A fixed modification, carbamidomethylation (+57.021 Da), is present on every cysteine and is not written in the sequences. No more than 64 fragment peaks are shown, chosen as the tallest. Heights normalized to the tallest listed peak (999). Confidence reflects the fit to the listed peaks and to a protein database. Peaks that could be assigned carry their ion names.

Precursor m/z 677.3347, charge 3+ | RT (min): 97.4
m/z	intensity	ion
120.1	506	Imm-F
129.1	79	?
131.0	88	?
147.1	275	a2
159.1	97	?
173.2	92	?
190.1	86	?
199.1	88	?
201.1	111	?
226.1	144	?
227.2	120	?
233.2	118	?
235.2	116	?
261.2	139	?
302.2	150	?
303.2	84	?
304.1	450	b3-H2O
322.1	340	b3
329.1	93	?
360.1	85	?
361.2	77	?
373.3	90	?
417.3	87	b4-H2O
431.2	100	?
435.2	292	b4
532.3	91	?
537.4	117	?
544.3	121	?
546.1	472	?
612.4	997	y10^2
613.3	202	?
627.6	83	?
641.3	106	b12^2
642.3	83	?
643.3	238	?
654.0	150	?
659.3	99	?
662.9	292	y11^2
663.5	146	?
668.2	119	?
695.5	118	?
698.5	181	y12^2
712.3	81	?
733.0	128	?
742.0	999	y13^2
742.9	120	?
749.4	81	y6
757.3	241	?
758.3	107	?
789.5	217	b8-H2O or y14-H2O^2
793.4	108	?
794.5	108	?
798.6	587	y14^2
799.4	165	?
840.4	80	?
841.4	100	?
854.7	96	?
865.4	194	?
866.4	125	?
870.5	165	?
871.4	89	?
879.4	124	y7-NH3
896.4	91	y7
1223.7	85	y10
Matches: {"SSFLISATPETFEKMEGR": "99%"}
Chemical formula: C89H140N22O30S
Cleavages seen: 8 of 17
From protein: NACHT, LRR and PYD domains-containing protein 4C (Nlrp4c, Q3TKR3)
Residues: 272-289
Protein's organism: Mus musculus
Precursor neutral mass: 2028.982 Da

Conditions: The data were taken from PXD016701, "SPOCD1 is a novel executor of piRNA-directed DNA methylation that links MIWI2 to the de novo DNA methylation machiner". In terms of species, the sample is from Mus musculus. Experimental condition: material: foetal testis; time: embryonic day 16.5; genotype: wild type; treatment: benzonase; extract: anti-HA immunoprecipitation. Digestion was done with trypsin. The fragmentation method was HCD, and the measurements were made on Orbitrap Fusion Lumos. Low-resolution MS/MS; allow 0.5 m/z on fragment masses.